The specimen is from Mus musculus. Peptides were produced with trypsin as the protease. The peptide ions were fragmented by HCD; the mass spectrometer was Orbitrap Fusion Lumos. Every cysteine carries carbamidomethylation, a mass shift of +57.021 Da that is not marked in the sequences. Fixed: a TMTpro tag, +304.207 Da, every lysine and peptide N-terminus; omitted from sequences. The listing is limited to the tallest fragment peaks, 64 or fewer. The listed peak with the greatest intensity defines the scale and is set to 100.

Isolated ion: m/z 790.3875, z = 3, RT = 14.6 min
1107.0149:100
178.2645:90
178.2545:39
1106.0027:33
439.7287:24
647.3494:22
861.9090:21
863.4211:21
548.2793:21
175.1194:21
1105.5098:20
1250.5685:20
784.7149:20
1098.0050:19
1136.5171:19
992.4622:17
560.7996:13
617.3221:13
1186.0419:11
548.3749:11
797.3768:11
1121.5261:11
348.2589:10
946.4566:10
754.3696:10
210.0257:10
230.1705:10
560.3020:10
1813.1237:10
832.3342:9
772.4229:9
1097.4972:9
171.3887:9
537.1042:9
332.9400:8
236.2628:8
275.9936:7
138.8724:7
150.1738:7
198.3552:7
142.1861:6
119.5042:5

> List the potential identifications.
RCQEIQNGSESEVSASQR
Assignment confidence: 0.99

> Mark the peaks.
y1+ 175.1194
b4++ 439.7287
y5+ 548.2793
b6++ 560.3020
b6++ iso1 560.7996
b7++ 617.3221
y6+ 647.3494
precursor-NH3+++ 784.7149
b11++ 797.3768
b12++ 861.9090
y8+ 863.4211
b14-NH3++ 946.4566
y9+ 992.4622
b17++ 1098.0050
y11+ 1136.5171
y12+ 1250.5685